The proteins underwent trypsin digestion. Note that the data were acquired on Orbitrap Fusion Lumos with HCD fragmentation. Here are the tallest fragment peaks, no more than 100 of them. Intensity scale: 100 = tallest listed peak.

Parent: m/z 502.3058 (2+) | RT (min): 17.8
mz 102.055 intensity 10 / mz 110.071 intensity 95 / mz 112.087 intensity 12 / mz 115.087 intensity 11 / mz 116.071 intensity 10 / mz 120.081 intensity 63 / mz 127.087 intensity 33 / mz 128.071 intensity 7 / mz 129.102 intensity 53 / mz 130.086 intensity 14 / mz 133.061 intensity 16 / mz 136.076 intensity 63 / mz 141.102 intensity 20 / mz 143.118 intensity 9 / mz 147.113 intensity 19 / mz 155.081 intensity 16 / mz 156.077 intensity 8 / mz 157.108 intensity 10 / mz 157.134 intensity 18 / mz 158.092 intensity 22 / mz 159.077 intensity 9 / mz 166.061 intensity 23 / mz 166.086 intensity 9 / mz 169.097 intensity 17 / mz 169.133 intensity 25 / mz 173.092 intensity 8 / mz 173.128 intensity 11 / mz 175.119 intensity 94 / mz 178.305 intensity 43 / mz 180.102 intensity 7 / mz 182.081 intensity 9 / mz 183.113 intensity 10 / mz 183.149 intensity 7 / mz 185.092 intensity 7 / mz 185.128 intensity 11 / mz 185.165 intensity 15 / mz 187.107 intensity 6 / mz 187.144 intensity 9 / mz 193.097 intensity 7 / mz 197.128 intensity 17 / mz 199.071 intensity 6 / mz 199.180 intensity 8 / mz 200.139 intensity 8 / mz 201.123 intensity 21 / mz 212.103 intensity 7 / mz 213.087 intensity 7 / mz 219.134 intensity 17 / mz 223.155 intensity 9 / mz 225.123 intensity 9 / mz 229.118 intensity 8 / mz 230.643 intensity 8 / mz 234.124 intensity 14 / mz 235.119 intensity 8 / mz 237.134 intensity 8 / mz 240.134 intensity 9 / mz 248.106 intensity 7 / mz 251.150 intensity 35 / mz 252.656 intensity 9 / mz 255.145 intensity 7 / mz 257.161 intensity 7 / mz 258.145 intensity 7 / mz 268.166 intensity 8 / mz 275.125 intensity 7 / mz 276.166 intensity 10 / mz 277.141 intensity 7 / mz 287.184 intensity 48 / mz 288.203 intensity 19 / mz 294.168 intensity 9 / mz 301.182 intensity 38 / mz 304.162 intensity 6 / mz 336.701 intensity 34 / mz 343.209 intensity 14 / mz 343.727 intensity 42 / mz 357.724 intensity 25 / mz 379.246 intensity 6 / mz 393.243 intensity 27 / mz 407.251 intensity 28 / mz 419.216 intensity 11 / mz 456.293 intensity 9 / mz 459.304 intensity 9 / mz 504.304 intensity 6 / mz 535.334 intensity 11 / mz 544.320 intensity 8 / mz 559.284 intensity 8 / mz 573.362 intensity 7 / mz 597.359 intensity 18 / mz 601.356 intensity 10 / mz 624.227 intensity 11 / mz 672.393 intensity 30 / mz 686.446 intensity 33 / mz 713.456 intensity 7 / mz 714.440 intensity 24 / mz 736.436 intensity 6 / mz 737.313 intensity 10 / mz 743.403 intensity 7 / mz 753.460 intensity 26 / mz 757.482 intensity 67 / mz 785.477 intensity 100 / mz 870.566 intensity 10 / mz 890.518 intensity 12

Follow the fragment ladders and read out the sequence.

The precursor at m/z 502.3058 with charge 2+ has a neutral mass of 1002.597 Da.

y series read C-terminus first; origin at water plus a proton (19.018):
y2 219.134: +200.116 = a gap that fits L/I + S, or T + V (order open)
y ion 597.359: +378.225 = an unresolved gap
y ion 753.460: +156.101 = R
y ion 890.518: +137.058 = H
Mass difference, last y ion to MH+: 113.09 = L/I

We read the b series from the N-terminus, starting from a proton (1.007):
b2 251.150: +250.143 = a gap that fits H + L/I (order open)
b3 407.251: +156.101 = R
b4 504.304: +97.053 = P
b5 601.356: +97.052 = P
b6 714.440: +113.084 = L/I
b7 785.477: +71.037 = A
Delta mass, final b ion to full peptide (MH+ minus water): 200.12 = a gap that fits L/I + S, or T + V (order open)

The steps fix LHRPPLA(200.116 Da), where a mass stands for residues that they leave open. L = Leu or Ile.

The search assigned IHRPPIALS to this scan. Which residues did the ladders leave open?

200.116: LS, 200.116 by calculation
Total: 1002.597 Da calculated, 1002.597 Da from the precursor.

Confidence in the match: 0.99
Ions assigned: 110.071: imm H, 112.087: imm R-NH3, 201.123: y2-H2O, 219.134: y2, 223.155: a2, 251.150: b2, 252.656: b4++, 301.182: b5++, 357.724: b6++, 393.243: b7++, 407.251: b3, 504.304: b4, 573.362: a5, 597.359: y6, 601.356: b5, 686.446: a6, 714.440: b6, 736.436: y7-NH3, 753.460: y7, 757.482: a7, 785.477: b7, 890.518: y8